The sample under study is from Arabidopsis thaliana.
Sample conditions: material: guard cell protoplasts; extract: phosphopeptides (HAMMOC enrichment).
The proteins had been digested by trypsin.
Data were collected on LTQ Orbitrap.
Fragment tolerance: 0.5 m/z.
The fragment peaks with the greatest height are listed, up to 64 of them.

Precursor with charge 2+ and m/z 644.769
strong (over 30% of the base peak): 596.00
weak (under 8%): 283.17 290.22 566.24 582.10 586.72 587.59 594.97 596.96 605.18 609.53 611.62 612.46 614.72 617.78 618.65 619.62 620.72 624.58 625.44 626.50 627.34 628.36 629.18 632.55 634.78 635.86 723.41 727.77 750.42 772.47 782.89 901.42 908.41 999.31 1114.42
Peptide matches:
  RGS(ph)LNDFEDR, confident, 99%
Modified residues: phosphorylation on S3; Formula: C49H78N17O22P; Calculated mass: 1287.5245 Da; Intensity explained: 64%; Backbone bonds with an ion: 1 of 9; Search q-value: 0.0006
Labelled peaks: prec-98(2+) (596.00); y4 (566.24); b6-98 (625.44); b7-98 (772.47); prec-18(2+) (635.86); b8-98 (901.42); b3-98 (283.17)